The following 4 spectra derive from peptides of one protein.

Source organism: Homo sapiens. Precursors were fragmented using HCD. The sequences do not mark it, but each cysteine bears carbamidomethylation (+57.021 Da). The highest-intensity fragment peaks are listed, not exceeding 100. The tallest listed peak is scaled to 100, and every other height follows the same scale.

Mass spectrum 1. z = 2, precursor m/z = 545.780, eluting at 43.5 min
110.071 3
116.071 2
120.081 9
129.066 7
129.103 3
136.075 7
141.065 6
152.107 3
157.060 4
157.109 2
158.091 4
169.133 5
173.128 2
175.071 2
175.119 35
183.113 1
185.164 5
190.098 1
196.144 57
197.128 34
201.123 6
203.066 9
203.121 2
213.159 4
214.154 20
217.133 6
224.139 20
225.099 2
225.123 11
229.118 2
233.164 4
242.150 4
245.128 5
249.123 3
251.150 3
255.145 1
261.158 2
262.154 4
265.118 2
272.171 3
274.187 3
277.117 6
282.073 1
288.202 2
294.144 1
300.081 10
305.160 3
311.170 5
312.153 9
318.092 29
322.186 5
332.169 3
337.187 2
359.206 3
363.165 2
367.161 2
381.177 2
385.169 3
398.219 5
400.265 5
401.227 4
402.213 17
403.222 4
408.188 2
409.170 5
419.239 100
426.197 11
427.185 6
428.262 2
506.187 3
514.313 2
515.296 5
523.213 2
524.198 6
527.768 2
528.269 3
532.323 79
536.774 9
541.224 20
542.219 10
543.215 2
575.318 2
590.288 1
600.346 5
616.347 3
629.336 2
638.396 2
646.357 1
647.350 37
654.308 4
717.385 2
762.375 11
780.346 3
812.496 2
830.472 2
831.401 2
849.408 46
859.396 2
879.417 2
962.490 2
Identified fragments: 175.119 = y1+, 322.186 = y2+, 419.239 = y3+, 532.323 = y4+, 647.350 = y5+, 762.375 = y6+, 849.408 = y7+, 962.490 = y8+, 242.150 = b2+, 157.109 = y1-H2O+, 158.091 = y1-NH3+, 305.160 = y2-NH3+, 401.227 = y3-H2O+, 402.213 = y3-NH3+, 514.313 = y4-H2O+, 515.296 = y4-NH3+, 629.336 = y5-H2O+, 831.401 = y7-H2O+, 224.139 = b2-H2O+, 225.123 = b2-NH3+, 311.170 = b3-H2O+, 312.153 = b3-NH3+, 426.197 = b4-H2O+, 427.185 = b4-NH3+, 541.224 = b5-H2O+, 654.308 = b6-H2O+, 214.154 = a2+, 536.774 = prec-H2O++, 173.128 = internal-LS-CO, 175.071 = internal-SD-CO, 183.113 = internal-LS-H2O, 201.123 = internal-LS, 203.066 = internal-SD, 217.133 = internal-PF-CO, 229.118 = internal-DI, 245.128 = internal-PF, 300.081 = internal-SDD-H2O, 318.092 = internal-SDD, 120.081 = imm F
Rank 1: QLSDDIPFR [0.99]

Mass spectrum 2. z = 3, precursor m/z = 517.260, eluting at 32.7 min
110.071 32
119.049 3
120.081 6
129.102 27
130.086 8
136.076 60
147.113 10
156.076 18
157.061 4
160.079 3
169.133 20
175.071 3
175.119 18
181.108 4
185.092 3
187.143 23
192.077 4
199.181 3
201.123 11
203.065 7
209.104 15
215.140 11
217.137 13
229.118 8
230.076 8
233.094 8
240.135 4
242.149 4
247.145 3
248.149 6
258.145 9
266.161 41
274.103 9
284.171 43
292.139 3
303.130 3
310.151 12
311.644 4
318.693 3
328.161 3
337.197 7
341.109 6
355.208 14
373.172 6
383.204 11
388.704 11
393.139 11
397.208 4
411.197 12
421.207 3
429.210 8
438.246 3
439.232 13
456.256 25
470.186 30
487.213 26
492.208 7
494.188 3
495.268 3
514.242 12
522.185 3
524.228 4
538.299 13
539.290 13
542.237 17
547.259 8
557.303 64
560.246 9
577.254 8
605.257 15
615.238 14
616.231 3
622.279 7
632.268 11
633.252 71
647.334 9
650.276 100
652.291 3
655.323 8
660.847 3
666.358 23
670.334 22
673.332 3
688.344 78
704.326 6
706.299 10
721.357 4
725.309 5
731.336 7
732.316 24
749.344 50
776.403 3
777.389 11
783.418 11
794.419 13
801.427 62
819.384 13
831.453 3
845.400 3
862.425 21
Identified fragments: 147.113 = y1+, 284.171 = y2+, 355.208 = y3+, 456.256 = y4+, 557.303 = y5+, 688.344 = y6+, 801.427 = y7+, 258.145 = b2+, 373.172 = b3+, 487.213 = b4+, 650.276 = b5+, 749.344 = b6+, 862.425 = b7+, 129.102 = y1-H2O+, 130.086 = y1-NH3+, 266.161 = y2-H2O+, 337.197 = y3-H2O+, 438.246 = y4-H2O+, 439.232 = y4-NH3+, 539.290 = y5-H2O+, 670.334 = y6-H2O+, 783.418 = y7-H2O+, 240.135 = b2-H2O+, 470.186 = b4-NH3+, 632.268 = b5-H2O+, 633.252 = b5-NH3+, 731.336 = b6-H2O+, 732.316 = b6-NH3+, 845.400 = b7-NH3+, 622.279 = a5+, 181.108 = internal-AH-CO, 209.104 = internal-AH, 230.076 = internal-DN, 233.094 = internal-MT, 292.139 = internal-TAH-H2O, 310.151 = internal-TAH, 393.139 = internal-DNY, 411.197 = internal-TTAH, 492.208 = internal-DNYV, 522.185 = internal-EDNY, 110.071 = imm H, 136.076 = imm Y
Rank 1: KEDNYVIMTTAHK [0.99]

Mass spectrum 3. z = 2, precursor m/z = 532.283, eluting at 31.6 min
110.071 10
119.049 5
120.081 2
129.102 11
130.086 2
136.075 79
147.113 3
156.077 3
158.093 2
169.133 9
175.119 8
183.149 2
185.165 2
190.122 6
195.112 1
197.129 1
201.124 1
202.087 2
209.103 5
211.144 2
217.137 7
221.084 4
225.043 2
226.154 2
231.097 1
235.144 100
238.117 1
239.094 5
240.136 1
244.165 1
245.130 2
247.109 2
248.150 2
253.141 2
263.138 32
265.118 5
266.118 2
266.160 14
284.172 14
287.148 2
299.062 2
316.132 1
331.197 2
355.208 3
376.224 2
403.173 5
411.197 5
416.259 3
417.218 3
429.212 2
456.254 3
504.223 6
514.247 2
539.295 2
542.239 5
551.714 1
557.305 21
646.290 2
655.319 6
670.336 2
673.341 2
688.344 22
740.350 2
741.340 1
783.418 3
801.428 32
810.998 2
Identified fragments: 147.113 = y1+, 284.172 = y2+, 355.208 = y3+, 456.254 = y4+, 557.305 = y5+, 688.344 = y6+, 801.428 = y7+, 263.138 = b2+, 376.224 = b3+, 129.102 = y1-H2O+, 130.086 = y1-NH3+, 266.160 = y2-H2O+, 539.295 = y5-H2O+, 670.336 = y6-H2O+, 783.418 = y7-H2O+, 245.130 = b2-H2O+, 235.144 = a2+, 209.103 = internal-AH, 411.197 = internal-TTAH, 110.071 = imm H, 136.075 = imm Y
Rank 1: YVIMTTAHK [0.99]

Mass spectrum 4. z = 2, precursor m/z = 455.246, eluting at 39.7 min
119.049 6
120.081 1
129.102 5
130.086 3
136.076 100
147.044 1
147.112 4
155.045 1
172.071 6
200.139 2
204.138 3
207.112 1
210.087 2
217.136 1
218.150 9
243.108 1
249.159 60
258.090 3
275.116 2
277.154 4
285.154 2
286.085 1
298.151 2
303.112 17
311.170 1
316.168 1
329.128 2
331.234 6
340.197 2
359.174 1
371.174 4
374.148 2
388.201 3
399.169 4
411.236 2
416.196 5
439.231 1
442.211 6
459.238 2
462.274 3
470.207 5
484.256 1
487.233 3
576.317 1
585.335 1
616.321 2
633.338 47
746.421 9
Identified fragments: 147.112 = y1+, 218.150 = y2+, 331.234 = y3+, 462.274 = y4+, 576.317 = y5+, 633.338 = y6+, 746.421 = y7+, 277.154 = b2+, 129.102 = y1-H2O+, 130.086 = y1-NH3+, 200.139 = y2-H2O+, 316.168 = b3-H2O+, 249.159 = a2+, 172.071 = internal-GN, 285.154 = internal-LGN, 303.112 = internal-GNM, 359.174 = internal-NML, 416.196 = internal-LGNM, 136.076 = imm Y
Rank 1: YLGNMLAK [0.99]

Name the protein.
Endoplasmic reticulum lectin 1 (ERLEC1, Q96DZ1).

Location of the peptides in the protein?
QLSDDIPFR (36-44), KEDNYVIMTTAHK (62-74), YVIMTTAHK (66-74), YLGNMLAK (150-157).

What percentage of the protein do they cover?
Covered: 30 of 483 residues = 6%.